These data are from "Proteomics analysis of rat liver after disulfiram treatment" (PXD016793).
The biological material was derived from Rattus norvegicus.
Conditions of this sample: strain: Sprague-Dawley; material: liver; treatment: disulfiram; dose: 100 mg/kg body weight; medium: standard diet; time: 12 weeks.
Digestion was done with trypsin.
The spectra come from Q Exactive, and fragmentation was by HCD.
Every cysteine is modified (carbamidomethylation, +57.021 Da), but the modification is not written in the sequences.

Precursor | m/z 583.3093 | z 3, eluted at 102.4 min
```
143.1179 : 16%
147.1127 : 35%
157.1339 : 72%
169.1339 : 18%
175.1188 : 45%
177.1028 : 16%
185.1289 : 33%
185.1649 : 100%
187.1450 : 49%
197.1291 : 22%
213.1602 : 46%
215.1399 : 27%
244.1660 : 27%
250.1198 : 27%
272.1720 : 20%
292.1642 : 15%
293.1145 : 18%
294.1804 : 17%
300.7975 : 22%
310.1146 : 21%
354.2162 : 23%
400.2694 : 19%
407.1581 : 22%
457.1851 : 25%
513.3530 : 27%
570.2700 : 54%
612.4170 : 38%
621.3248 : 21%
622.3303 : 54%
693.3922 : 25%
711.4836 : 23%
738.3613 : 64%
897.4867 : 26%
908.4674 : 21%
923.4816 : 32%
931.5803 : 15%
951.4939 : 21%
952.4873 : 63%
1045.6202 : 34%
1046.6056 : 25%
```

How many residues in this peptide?
The peptide is 16 residues long.

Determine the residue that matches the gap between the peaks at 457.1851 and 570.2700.
Taking the difference yields 113.0849, in agreement with leucine or isoleucine (L/I), residue mass 113.0841.

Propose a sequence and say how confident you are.
DGHFIPALGFGTYKPK
Confidence in the match: very strong

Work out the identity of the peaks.
mz,ion
147.1127,y1
244.1660,y2
310.1146,b3
457.1851,b4
570.2700,b5
693.3922,y6
738.3613,b7
897.4867,y8
908.4674,b9

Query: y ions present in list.
y1, y2, y6 and y8.

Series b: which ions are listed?
b3, b4, b5, b7 and b9.